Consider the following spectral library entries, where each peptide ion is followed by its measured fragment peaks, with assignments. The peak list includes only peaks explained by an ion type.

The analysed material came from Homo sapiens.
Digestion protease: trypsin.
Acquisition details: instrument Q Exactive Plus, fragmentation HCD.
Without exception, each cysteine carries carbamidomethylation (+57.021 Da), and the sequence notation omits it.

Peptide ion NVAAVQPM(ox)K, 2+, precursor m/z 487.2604
101.071 69 imm Q
104.053 198 imm M
129.102 723 y1-H2O
130.086 294 y1-NH3
147.113 393 y1
186.124 999 a2
214.118 291 b2
285.159 103 b3
327.202 196 y3-CH4SO
391.200 626 y3
438.235 58 b5-NH3
501.247 54 y4-H2O
502.237 76 y4-NH3
618.322 54 y5
625.367 84 y6-CH4SO
689.360 73 y6
696.404 282 y7-CH4SO
760.401 267 y7
Reliability: almost certain, 99%

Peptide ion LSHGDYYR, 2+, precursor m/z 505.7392
110.071 683 imm H
112.087 27 imm R-NH3
136.076 103 imm Y
158.092 61 y1-NH3
167.093 28 internal HG-CO
173.128 79 a2
175.119 182 y1
195.087 75 internal HG
197.103 42 internal SH-CO
201.123 39 b2
207.087 43 internal SH-H2O
225.098 217 internal SH
310.114 50 internal HGD
320.171 78 b3-H2O
321.153 34 y2-NH3
336.120 17 internal GDY
338.182 75 b3
396.674 35 y6-H2O++
405.679 955 y6++
440.189 42 y7-H2O++
449.195 267 y7++
473.173 17 internal HGDY
496.732 20 parent-H2O++
501.244 307 y3
510.228 18 b5
616.271 120 y4
656.268 18 y5-NH3
673.292 999 b6
810.351 186 y6
879.364 18 y7-H2O
897.381 115 y7
Reliability: almost certain, 99%

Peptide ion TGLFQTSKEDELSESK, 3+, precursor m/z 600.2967
101.071 163 imm Q
102.055 190 imm E
120.081 999 imm F
129.102 895 y1-H2O
130.086 213 y1-NH3
131.081 285 a2
143.118 146 internal GL-CO
147.113 446 y1
159.076 590 b2
171.113 98 internal GL
201.123 93 internal LS
216.134 231 y2-H2O
217.082 77 internal SE
234.145 663 y2
244.165 164 a3
254.149 88 b3-H2O
272.160 365 b3
276.133 315 internal FQ
345.176 113 y3-H2O
363.186 79 y3
450.219 316 y4
532.759 76 y9++
563.303 160 y5
626.797 228 y11++
674.330 83 y6-H2O
681.822 200 y12-H2O++
682.318 358 y12-NH3++
690.825 90 y12++
692.346 157 y6
755.353 114 y13-H2O++
764.361 347 y13++
807.371 207 y7
820.904 101 y14++
849.417 132 y15++
918.407 99 y8-H2O
936.413 302 y8
1064.510 91 y9
1151.541 170 y10
1252.590 261 y11
Reliability: almost certain, 99%